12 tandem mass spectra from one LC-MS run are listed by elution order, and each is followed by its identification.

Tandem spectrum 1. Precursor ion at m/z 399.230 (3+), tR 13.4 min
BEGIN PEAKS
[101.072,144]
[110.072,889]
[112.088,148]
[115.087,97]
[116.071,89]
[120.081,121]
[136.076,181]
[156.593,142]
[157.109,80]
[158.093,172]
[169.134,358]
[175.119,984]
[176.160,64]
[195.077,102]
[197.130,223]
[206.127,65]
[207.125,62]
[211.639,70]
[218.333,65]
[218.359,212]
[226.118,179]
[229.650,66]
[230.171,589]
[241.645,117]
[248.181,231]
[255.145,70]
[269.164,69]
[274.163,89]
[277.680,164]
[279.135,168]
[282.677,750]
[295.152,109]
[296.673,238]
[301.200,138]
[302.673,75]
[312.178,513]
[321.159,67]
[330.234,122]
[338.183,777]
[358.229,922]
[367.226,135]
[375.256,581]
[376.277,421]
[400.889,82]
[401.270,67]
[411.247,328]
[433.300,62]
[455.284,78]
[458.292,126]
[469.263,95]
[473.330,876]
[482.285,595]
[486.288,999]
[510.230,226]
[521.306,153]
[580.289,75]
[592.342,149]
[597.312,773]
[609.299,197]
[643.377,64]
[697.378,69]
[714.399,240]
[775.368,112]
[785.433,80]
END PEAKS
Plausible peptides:
  (tmt)-QQLDAVHR (99%)
Bonds covered: 7 of 7
Assignments: 486.288 [b2]; 175.119 [y1]; 358.229 [b1]; 110.072 [imm(H)]; 597.312 [y5]; 482.285 [y4]; 230.171 [intact tag]; 312.178 [y2]; 411.247 [y3]; 714.399 [b4]; 158.093 [y1-NH3]; 112.088 [imm(R-NH3)]; 101.072 [imm(Q)]; 156.593 [y2^2]; 458.292 [a2]; 330.234 [a1]; 241.645 [y4^2]; 295.152 [y2-NH3]; 469.263 [b2-NH3]; 157.109 [y1-H2O]; 785.433 [b5]; 580.289 [y5-NH3]; 697.378 [b4-NH3]; 206.127 [y3^2]

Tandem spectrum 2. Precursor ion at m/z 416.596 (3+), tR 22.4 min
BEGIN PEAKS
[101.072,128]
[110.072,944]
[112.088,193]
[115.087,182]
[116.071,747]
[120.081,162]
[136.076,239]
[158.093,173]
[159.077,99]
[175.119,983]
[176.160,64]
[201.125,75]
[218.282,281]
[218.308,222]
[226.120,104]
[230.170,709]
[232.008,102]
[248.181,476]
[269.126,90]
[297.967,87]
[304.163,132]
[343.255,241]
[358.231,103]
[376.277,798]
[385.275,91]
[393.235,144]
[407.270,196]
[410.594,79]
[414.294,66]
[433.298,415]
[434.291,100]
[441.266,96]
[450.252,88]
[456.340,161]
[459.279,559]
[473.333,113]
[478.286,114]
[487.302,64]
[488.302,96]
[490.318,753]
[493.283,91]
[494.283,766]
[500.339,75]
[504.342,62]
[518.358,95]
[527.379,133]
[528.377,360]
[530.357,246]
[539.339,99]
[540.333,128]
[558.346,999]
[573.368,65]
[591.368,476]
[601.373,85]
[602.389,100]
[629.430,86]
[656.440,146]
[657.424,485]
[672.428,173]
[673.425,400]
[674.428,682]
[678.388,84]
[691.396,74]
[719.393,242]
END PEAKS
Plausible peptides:
  (tmt)-GATVVTGGK(tmt) (99%)
Bonds covered: 7 of 8
Assignments: 558.346 [b4]; 376.277 [y1]; 490.318 [y3]; 230.170 [intact tag]; 459.279 [b3]; 591.368 [y4]; 433.298 [y2]; 672.428 [y5-H2O]; 540.333 [b4-H2O]; 358.231 [b2]; 441.266 [b3-H2O]; 410.594 [precursor-H2O^3]

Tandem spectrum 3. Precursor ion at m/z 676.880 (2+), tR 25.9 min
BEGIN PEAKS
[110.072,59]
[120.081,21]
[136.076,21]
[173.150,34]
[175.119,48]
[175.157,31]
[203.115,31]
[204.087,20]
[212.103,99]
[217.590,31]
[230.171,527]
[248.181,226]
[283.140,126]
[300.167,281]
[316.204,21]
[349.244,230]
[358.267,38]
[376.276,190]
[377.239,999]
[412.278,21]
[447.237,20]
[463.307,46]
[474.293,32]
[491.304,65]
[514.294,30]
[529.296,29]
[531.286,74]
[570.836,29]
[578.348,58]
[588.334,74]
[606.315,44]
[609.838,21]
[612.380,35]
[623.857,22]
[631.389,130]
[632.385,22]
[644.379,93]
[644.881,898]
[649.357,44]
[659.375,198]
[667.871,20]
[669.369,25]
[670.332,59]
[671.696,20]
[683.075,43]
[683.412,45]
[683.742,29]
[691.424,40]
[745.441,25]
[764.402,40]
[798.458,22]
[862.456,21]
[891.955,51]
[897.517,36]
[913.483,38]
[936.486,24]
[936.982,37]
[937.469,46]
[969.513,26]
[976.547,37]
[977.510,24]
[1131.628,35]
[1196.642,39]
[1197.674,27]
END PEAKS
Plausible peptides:
  (tmt)-M(ox)VLSADDK(tmt) (90%)
Bonds covered: 4 of 7
Assignments: 644.881 [precursor-CH4SO^2]; 230.171 [intact tag]; 376.276 [y1]; 491.304 [y2]; 764.402 [y5]; 358.267 [y1-H2O]; 913.483 [b7-CH4SO]; 976.547 [y7]; 798.458 [b6-CH4SO]; 862.456 [b6]; 412.278 [b2-CH4SO]; 667.871 [precursor-H2O^2]

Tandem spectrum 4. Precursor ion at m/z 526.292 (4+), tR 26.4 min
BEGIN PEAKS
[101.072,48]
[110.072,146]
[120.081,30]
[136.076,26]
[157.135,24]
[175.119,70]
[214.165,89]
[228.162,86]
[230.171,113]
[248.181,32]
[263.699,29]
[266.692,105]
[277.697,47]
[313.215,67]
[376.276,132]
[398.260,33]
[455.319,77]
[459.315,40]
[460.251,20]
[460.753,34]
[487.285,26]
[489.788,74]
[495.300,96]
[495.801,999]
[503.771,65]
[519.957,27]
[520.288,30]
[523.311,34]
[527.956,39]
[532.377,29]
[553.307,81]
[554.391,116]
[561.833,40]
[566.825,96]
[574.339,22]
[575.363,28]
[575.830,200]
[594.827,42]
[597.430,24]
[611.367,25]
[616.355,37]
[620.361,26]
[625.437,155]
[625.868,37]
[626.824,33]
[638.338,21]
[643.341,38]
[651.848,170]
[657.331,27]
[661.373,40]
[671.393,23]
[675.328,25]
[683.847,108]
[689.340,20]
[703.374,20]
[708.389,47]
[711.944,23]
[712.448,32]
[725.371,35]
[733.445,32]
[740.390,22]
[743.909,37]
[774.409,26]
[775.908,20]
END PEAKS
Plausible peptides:
  (tmt)-K(tmt)FEDATVQSDM(ox)K(tmt) (99%)
Bonds covered: 6 of 11
Assignments: 575.830 [b6^2]; 376.276 [y1]; 230.171 [intact tag]; 566.825 [b6-H2O^2]; 489.788 [b4^2]; 101.072 [imm(Q)]; 661.373 [y4-CH4SO]; 459.315 [y2-CH4SO]; 616.355 [b7-H2O^2]; 725.371 [y4]; 523.311 [y2]; 120.081 [imm(F)]; 574.339 [y3-CH4SO]; 638.338 [y3]

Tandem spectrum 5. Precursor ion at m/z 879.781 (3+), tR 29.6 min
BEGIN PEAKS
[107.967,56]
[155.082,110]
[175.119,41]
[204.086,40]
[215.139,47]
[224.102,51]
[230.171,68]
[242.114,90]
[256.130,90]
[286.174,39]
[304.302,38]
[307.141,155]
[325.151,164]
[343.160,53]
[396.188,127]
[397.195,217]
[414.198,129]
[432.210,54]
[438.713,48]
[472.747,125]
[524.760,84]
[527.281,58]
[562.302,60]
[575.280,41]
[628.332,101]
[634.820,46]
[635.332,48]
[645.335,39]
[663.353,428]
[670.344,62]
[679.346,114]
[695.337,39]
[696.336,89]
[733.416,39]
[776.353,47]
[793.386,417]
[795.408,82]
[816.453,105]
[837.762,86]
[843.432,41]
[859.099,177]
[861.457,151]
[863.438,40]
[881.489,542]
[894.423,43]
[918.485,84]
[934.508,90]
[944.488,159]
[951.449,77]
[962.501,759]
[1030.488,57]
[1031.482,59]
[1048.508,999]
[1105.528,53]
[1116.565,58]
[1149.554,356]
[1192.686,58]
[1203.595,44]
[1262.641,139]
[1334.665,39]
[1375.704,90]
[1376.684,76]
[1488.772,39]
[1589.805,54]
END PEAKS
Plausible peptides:
  (tmt)-SGTSTPTTPGSTAITPGTPPSYSSR (99%)
Bonds covered: 14 of 24
Assignments: 1048.508 [y10]; 962.501 [b8]; 663.353 [b5]; 793.386 [y7]; 1149.554 [y11]; 397.195 [y7^2]; 944.488 [b8-H2O]; 861.457 [b7]; 1262.641 [y12]; 414.198 [int(PGSTA)]; 155.082 [int(PG)]; 1375.704 [b13]; 242.114 [int(PGS)]; 256.130 [int(TPG)]; 934.508 [a8]; 696.336 [y6]; 524.760 [y10^2]; 951.449 [y9]; 230.171 [intact tag]; 562.302 [b4]; 1031.482 [y10-NH3]; 1116.565 [b10]; 527.281 [int(PGSTAI)]; 1030.488 [y10-H2O]; 1589.805 [b15]; 343.160 [int(TPGS)]; 224.102 [int(PGS-H2O)]; 438.713 [y8-H2O^2]; 215.139 [int(IT)]; 776.353 [y7-NH3]; 1203.595 [b11]; 894.423 [y8]; 175.119 [y1]; 575.280 [y11^2]; 843.432 [b7-H2O]; 1488.772 [b14]; 286.174 [int(TAI)]; 645.335 [b5-H2O]

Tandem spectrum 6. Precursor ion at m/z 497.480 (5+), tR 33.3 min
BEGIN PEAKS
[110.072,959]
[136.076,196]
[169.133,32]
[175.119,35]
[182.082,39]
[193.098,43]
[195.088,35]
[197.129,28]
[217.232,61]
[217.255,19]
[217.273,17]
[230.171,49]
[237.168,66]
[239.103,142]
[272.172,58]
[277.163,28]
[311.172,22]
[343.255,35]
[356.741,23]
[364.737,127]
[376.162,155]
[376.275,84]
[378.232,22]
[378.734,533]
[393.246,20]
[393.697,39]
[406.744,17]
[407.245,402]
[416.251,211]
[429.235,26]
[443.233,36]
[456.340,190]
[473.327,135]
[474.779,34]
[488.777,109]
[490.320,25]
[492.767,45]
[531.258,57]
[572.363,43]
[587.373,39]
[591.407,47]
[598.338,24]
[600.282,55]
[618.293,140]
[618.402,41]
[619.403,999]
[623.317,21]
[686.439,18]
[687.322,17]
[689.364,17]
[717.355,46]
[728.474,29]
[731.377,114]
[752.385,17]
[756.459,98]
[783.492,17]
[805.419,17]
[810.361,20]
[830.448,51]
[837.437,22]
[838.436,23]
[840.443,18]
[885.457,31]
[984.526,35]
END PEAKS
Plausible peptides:
  (tmt)-GEDSVPDTVHHVVVPVNPK(tmt) (90%)
Bonds covered: 8 of 18
Assignments: 110.072 [imm(H)]; 618.293 [b4]; 473.327 [y2]; 376.275 [y1]; 237.168 [y2^2]; 531.258 [b3]; 600.282 [b4-H2O]; 230.171 [intact tag]; 717.355 [b5]; 587.373 [y3]; 311.172 [int(PVN)]; 686.439 [y4]; 783.492 [y5]; 689.364 [a5]; 687.322 [int(PDTVHH)]

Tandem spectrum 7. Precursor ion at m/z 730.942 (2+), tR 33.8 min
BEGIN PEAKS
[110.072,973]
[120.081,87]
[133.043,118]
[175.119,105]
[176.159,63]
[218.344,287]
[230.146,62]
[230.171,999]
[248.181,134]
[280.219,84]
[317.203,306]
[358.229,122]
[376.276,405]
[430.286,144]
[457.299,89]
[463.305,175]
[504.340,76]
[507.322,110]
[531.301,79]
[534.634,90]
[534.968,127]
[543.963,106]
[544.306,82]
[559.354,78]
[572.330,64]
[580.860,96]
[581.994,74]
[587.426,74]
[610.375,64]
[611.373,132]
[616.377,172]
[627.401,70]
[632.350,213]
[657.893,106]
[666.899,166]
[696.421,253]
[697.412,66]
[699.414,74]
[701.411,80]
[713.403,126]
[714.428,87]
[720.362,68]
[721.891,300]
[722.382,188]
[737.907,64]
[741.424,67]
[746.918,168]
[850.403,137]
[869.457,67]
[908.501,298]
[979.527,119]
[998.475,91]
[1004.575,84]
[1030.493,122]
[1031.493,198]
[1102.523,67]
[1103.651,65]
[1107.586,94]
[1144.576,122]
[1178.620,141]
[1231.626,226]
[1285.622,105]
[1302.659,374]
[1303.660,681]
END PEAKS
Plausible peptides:
  (tmt)-QVAVEELSK(tmt) (90%)
Bonds covered: 5 of 8
Assignments: 230.171 [intact tag]; 376.276 [y1]; 463.305 [y2]; 358.229 [b1]; 457.299 [b2]; 1004.575 [y7]; 627.401 [b4]; 1103.651 [y8]; 610.375 [b4-NH3]

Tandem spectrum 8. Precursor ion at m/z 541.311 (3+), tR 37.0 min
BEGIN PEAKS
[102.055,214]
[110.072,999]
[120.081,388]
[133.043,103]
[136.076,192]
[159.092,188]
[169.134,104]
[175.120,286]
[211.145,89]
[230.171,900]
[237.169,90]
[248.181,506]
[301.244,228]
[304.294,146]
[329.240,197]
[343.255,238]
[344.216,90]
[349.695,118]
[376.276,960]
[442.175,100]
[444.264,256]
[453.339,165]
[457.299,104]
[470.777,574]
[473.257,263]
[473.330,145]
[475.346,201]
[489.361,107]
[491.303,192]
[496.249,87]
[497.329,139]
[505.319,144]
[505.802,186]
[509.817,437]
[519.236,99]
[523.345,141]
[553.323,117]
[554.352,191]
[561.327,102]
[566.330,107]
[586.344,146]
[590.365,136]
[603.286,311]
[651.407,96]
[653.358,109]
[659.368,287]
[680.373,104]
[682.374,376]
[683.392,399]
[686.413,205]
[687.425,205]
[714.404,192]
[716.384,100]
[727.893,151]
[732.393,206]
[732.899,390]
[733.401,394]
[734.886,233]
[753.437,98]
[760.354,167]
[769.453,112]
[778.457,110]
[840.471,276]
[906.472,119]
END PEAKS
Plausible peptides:
  (tmt)-LPNEVSSLQHLR (90%)
Bonds covered: 7 of 11
Assignments: 110.072 [imm(H)]; 230.171 [intact tag]; 683.392 [b4]; 175.120 [y1]; 840.471 [y7]; 343.255 [b1]; 102.055 [imm(E)]; 554.352 [b3]; 553.323 [y4]; 753.437 [y6]

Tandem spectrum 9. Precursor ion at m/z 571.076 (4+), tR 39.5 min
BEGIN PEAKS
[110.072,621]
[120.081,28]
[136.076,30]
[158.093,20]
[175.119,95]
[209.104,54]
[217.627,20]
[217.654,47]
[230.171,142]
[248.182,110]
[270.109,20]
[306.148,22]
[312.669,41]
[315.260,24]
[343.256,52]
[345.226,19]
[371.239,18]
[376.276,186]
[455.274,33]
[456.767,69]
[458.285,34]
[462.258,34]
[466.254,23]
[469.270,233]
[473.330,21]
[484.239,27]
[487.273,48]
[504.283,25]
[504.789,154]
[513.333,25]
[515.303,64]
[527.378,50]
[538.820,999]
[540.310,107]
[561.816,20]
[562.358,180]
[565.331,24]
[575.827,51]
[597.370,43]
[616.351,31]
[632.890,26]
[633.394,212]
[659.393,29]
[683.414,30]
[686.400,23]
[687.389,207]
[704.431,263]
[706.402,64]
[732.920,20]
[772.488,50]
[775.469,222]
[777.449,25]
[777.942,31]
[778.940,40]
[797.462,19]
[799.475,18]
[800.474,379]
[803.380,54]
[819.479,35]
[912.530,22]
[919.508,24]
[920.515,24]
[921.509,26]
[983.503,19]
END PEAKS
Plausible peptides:
  (tmt)-MTPEDLTAIGVTK(tmt)PGHR (99%)
Bonds covered: 8 of 16
Assignments: 110.072 [imm(H)]; 230.171 [intact tag]; 175.119 [y1]; 803.380 [b5]; 597.370 [y9^2]; 462.258 [b2]; 683.414 [y11^2]; 632.890 [y10^2]; 466.254 [y4]; 158.093 [y1-NH3]; 797.462 [y13^2]
Likely co-fragmented peptide: (tmt)-LGDTALHAAAWK(tmt), charge 3, m/z 571.34; its peaks: 376.276 [y1]; 515.303 [b3]; 562.358 [y2]; 616.351 [b4]; 633.394 [y3]; 687.389 [b5]; 704.431 [y4]; 775.469 [y5]; 800.474 [b6]; 912.530 [y6]

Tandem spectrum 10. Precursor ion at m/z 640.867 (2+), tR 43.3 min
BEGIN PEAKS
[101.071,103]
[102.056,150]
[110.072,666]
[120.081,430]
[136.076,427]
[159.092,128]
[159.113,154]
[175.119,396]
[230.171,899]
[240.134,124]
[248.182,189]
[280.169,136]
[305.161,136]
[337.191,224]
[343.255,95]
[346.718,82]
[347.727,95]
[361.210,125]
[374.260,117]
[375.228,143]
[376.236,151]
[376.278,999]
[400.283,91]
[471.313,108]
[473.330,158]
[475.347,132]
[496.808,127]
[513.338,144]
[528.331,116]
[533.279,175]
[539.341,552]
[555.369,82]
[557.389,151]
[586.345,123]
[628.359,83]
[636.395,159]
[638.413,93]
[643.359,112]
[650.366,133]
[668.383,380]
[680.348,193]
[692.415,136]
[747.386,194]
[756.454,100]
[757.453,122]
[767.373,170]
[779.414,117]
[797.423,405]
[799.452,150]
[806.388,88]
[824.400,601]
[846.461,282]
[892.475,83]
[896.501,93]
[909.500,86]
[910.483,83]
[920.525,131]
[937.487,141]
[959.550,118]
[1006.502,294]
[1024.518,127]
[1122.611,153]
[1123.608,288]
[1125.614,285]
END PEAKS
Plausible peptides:
  (tmt)-MVESAVIFR (90%)
Bonds covered: 6 of 8
Assignments: 230.171 [intact tag]; 120.081 [imm(F)]; 175.119 [y1]; 846.461 [b6]; 747.386 [b5]; 102.056 [imm(E)]; 692.415 [y6]; 305.161 [y2-NH3]; 920.525 [y8]; 361.210 [b1]; 959.550 [b7]
Likely co-fragmented peptide: (tmt)-DTSFSGLSVEEYK(tmt), charge 3, m/z 640.67; its peaks: 376.278 [y1]; 533.279 [b3]; 539.341 [y2]; 668.383 [y3]; 680.348 [b4]; 797.423 [y4]; 824.400 [b6]; 896.501 [y5]; 937.487 [b7]; 1024.518 [b8]

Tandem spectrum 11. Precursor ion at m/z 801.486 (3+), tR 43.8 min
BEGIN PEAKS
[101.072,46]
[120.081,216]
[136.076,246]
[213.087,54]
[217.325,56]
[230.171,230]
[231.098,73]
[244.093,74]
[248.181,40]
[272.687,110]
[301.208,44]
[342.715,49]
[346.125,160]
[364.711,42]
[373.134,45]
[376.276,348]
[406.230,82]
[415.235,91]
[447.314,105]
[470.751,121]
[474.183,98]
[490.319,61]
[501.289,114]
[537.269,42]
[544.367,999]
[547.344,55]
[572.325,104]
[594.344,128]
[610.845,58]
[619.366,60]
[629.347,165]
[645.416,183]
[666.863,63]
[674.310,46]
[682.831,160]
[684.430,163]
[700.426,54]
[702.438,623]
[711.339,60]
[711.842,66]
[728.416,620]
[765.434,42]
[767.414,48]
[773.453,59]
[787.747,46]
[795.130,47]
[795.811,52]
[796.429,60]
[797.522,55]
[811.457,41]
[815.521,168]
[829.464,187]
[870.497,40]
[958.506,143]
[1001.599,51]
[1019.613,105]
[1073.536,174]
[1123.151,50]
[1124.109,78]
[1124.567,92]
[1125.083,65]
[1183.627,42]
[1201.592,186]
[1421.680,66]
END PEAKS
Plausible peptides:
  (tmt)-VK(tmt)DRDDFPIVLVGNK(tmt) (90%)
Bonds covered: 4 of 14
Assignments: 376.276 [y1]; 230.171 [intact tag]; 120.081 [imm(F)]; 594.344 [b6^2]; 490.319 [y2]; 547.344 [y3]; 795.811 [precursor-NH3^3]; 870.497 [b11-NH3^2]

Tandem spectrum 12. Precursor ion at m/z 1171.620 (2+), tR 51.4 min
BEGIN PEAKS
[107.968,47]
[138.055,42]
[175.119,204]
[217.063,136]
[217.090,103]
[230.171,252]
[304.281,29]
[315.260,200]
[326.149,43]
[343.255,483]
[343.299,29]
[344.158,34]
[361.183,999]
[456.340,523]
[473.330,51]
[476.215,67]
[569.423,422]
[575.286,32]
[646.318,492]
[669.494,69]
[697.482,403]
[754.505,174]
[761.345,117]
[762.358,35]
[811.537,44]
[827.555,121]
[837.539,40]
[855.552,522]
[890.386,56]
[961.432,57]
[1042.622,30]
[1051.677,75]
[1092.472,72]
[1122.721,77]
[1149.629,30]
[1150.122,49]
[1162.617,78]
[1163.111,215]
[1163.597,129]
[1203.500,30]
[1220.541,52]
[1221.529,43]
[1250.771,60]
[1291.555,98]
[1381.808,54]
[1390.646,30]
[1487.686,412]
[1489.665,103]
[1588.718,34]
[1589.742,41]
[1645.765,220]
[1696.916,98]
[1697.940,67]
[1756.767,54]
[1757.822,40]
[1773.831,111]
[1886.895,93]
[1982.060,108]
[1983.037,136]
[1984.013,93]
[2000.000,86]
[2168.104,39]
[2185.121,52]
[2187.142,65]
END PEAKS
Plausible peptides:
  (tmt)-ILLQGTPVAQMAEDAVDGER (99%)
Bonds covered: 18 of 19
Assignments: 361.183 [y3]; 456.340 [b2]; 855.552 [b6]; 646.318 [y6]; 343.255 [b1]; 569.423 [b3]; 1487.686 [y14]; 697.482 [b4]; 230.171 [intact tag]; 1645.765 [y16]; 1163.111 [precursor-NH3^2]; 175.119 [y1]; 315.260 [a1]; 754.505 [b5]; 827.555 [a6]; 761.345 [y7]; 1773.831 [y17]; 1982.060 [b17]; 1696.916 [b14]; 1291.555 [y12]; 1886.895 [y18]; 2000.000 [y19]; 1162.617 [precursor-H2O^2]; 1122.721 [b9]; 1051.677 [b8]; 1092.472 [y10]; 476.215 [y4]; 1250.771 [b10]; 961.432 [y9]; 890.386 [y8]; 1756.767 [y17-NH3]; 1381.808 [b11]; 1220.541 [y11]; 837.539 [b6-H2O]; 2168.104 [b19]; 344.158 [y3-NH3]; 1588.718 [y15]; 575.286 [y5]; 1390.646 [y13]; 1203.500 [y11-NH3]

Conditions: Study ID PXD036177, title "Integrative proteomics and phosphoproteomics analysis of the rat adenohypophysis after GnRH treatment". Taxon: Rattus norvegicus. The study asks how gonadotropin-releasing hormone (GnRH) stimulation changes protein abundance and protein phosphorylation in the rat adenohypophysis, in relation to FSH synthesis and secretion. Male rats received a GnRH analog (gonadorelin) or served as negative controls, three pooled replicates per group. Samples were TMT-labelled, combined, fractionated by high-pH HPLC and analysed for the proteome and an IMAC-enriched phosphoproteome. Recorded for this sample: material: adenohypophysis; multiplexed conditions: negative control and GnRH (gonadorelin) treated. Cleaved with trypsin. Which instrument and fragmentation? Q Exactive HF and HCD.